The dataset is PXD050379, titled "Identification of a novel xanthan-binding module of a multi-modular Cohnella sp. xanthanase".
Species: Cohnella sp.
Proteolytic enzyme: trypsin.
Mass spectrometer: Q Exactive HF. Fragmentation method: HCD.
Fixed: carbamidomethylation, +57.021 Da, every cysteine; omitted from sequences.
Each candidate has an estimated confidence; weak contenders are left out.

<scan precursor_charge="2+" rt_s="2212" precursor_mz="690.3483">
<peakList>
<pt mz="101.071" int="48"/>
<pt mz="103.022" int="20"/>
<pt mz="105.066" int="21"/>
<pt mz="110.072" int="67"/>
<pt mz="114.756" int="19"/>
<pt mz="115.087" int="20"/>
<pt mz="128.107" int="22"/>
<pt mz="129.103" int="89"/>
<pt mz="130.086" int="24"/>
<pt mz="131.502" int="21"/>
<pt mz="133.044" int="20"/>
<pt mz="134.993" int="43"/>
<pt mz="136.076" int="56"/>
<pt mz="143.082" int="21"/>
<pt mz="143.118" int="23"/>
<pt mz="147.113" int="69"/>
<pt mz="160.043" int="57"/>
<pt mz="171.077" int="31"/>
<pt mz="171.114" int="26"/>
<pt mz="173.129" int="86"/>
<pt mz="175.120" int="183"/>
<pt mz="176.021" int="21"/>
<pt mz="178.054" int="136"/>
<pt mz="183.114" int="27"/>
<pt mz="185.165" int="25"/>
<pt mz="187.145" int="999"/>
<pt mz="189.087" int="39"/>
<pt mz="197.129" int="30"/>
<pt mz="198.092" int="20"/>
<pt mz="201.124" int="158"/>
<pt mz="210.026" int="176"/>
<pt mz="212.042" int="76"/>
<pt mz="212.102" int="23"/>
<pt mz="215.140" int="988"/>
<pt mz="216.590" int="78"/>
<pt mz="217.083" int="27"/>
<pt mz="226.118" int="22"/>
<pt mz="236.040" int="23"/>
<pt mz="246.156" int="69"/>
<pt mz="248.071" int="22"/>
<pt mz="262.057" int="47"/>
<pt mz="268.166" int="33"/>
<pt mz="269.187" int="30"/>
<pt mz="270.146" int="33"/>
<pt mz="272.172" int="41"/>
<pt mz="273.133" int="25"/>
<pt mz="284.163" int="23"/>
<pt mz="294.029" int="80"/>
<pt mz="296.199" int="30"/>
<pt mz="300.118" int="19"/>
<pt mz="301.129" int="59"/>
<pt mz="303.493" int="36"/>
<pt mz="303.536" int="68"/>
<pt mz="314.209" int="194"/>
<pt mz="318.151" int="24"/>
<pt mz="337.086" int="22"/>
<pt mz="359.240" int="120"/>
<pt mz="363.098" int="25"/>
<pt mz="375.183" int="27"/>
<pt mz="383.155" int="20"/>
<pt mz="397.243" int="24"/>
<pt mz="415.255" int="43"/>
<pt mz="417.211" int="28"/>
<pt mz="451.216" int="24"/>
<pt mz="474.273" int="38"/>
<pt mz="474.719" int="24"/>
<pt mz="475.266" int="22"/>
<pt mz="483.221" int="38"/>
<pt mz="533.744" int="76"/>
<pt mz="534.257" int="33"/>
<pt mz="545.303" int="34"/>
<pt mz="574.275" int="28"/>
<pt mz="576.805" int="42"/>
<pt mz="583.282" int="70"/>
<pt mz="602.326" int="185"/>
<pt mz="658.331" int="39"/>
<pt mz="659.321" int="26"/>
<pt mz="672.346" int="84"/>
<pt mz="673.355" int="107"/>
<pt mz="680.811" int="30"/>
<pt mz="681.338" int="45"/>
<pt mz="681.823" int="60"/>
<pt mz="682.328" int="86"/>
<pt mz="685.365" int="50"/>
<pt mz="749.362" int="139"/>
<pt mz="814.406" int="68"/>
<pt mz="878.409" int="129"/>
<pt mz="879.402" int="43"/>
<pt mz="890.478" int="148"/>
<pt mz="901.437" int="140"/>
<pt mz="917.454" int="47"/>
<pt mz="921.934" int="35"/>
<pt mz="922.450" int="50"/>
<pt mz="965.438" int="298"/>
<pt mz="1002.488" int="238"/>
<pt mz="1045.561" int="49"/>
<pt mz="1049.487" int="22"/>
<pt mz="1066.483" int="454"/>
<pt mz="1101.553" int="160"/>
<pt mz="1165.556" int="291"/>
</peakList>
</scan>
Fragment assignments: 175.120 -> y1, 246.156 -> y2, 359.240 -> y3, 474.273 -> y4, 545.303 -> y5, 602.326 -> y6, 749.362 -> y7, 375.183 -> y7^2+, 878.409 -> y8, 965.438 -> y9, 483.221 -> y9^2+, 1066.483 -> y10, 533.744 -> y10^2+, 1165.556 -> y11, 583.282 -> y11^2+, 215.140 -> b2, 314.209 -> b3, 415.255 -> b4, 685.365 -> y7-64, 814.406 -> y8-64, 901.437 -> y9-64, 1002.488 -> y10-64, 1101.553 -> y11-64, 574.275 -> y11-18^2+, 197.129 -> b2-18, 296.199 -> b3-18, 397.243 -> b4-18, 187.145 -> a2, 681.338 -> p-18^2+, 681.823 -> p-17^2+, 171.077 -> int(TS-18), 173.129 -> int(VT-28), 183.114 -> int(VT-18), 189.087 -> int(TS), 201.124 -> int(VT), 217.083 -> int(SE), 682.328 -> p-17^2+ isotope
Sequence: TIVTSEM[Oxidation]GADIAR
Assignment confidence: 99%
Molecular formula: C56H98N16O22S
Mass error: +4.2 ppm
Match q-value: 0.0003
Protein: Phosphoglucomutase (KB449_35455, A0ABT6TUQ0)
Protein positions: 357-369
Measured neutral mass: 1378.682 Da
Order taken from the database: T1-I2